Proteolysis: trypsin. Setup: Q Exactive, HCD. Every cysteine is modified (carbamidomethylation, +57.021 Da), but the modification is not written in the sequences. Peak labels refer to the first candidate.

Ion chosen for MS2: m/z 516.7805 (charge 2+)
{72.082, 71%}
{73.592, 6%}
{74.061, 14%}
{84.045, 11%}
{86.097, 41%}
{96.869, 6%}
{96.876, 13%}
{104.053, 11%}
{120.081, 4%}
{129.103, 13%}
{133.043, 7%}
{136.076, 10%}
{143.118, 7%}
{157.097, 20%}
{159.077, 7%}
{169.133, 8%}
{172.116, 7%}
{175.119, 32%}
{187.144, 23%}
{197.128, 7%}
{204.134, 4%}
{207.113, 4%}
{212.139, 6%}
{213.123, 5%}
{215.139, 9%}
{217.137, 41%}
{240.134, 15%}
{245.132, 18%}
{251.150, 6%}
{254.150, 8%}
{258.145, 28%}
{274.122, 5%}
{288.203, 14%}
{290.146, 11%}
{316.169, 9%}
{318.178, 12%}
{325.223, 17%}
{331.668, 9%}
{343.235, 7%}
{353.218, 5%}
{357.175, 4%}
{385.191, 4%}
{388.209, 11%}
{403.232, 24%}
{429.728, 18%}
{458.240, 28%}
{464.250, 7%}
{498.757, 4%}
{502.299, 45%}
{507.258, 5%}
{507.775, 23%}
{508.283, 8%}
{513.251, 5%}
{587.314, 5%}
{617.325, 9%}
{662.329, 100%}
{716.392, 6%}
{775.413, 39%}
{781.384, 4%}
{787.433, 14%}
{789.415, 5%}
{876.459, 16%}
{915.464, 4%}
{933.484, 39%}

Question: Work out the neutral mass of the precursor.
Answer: The neutral mass is 1031.546 Da, from (m/z − 1.00728) × 2.

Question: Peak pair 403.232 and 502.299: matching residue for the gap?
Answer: gap=99.067; residue=valine (V); residue mass=99.068

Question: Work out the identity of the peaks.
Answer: 662.329 y5; 72.082 Imm-V; 502.299 y4; 86.097 Imm-L/I; 933.484 y8; 775.413 y6; 175.119 y1; 458.240 y8-H2O²⁺; 258.145 b3; 403.232 y3; 187.144 int(TL-CO); 507.775 precursor-H2O²⁺; 157.097 b2; 429.728 y7-H2O²⁺; 876.459 y7; 240.134 b3-H2O; 74.061 Imm-T; 129.103 a2; 290.146 y2; 388.209 y6²⁺; 215.139 int(TL); 331.668 y5²⁺; 197.128 int(TL-H2O); 133.043 Imm-C(cam); 159.077 int(GT); 353.218 b4-H2O; 274.122 int(LC); 513.251 b5-H2O; 915.464 y8-H2O

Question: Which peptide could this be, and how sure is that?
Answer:
#1 VGTLCVIDR [confident, 99%]

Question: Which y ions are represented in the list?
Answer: y1, y2, y3, y4, y5, y6, y7 and y8.

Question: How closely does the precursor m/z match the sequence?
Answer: The theoretical m/z is 516.7790, which gives an error of +3.0 ppm.

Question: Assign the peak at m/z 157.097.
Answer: Peak at m/z 157.097, assigned b2: the first 2 residues (VG), charge 1+.

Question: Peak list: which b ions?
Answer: b2 and b3.